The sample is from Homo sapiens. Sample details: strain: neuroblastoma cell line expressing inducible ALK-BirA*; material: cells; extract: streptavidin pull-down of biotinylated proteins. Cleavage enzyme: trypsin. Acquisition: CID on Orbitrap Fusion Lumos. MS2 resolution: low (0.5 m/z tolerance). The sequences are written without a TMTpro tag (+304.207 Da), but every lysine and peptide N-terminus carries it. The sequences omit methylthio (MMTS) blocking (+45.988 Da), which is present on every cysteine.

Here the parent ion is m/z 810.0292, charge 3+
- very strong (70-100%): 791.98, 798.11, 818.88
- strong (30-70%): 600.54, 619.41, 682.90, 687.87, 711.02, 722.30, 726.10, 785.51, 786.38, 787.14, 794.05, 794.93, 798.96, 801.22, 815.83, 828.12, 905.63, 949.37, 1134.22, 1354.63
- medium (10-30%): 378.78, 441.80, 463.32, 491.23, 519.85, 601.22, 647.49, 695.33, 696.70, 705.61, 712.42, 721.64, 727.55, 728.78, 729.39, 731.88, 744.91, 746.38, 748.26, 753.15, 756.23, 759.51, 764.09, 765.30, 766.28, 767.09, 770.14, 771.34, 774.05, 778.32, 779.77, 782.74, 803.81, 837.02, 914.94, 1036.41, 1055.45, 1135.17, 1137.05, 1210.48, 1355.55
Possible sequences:
* GEQHGSSSGSSSSYGQ[Deamidated]HGSGSR [98%]
Modifications: deamidation on Q16
Precursor error: +2.1 ppm
Bonds covered: 14 of 21
From protein: Hornerin (HRNR, Q86YZ3)
Species: Homo sapiens
Precursor neutral mass: 2427.066 Da
Order not shown by the fragments: G1-E2, G5-S6, G9-S10, G18-S19, G20-R22
Marked peaks:
b4^2+	378.78
y5	463.32
b2	491.23
y6	600.54
b3	619.41
b12-18^2+	687.87
y15-18^2+ or y7-17	712.42
y15^2+	721.64
y7	729.39
y16^2+	765.30
y8	786.38
y18^2+	837.02
y19^2+	905.63
b16^2+	914.94
y9	949.37
y10	1036.41
b19^2+	1055.45
y12	1210.48
y14	1354.63
y14 M+1	1355.55